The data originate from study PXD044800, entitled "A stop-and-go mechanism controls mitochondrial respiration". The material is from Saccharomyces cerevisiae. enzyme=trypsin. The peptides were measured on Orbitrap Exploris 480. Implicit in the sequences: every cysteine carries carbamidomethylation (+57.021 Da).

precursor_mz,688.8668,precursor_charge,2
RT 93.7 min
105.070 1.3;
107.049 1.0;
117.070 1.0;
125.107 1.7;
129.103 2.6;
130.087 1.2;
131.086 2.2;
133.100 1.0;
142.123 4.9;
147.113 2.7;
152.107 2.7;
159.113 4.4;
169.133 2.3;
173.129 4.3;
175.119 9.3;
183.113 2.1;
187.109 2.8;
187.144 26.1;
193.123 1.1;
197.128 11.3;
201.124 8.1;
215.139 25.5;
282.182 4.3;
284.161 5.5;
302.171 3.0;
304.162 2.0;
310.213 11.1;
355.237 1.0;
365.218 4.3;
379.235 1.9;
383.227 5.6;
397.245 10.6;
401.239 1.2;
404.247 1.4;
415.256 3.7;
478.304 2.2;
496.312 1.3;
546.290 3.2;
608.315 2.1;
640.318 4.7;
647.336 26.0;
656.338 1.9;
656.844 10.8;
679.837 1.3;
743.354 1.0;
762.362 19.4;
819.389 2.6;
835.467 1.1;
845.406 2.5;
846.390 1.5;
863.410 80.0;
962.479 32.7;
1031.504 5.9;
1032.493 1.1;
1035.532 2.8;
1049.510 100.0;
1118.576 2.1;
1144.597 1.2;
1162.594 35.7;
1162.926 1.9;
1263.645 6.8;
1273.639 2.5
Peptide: LTISVTDTE(me)VER (medium) / LTISVTDTEVE(me)R (very low)
Too few site-determining ions to place the modification firmly.
From protein: Cytochrome b-c1 complex subunit 1, mitochondrial (COR1, P07256)
Residues: 354-365
Species: Saccharomyces cerevisiae
Annotation for the leading candidate:
internal SV-CO 159.113
internal IS-CO 173.129
y(1) 175.119
internal IS-H2O 183.113
internal SV 187.109
a(2) 187.144
b(2)-H2O 197.128
internal IS 201.124
b(2) 215.139
internal TIS-H2O 284.161
internal TIS 302.171
y(2) 304.162
b(3)-H2O 310.213
b(4)-H2O 397.245
internal TISV 401.239
b(4) 415.256
b(5)-H2O 496.312
y(4) 546.290
y(5) 647.336
y(6) 762.362
y(7)-H2O 845.406
y(7)-NH3 846.390
y(7) 863.410
y(8) 962.479
y(9)-H2O 1031.504
y(9)-NH3 1032.493
y(9) 1049.510
y(10) 1162.594
y(11) 1263.645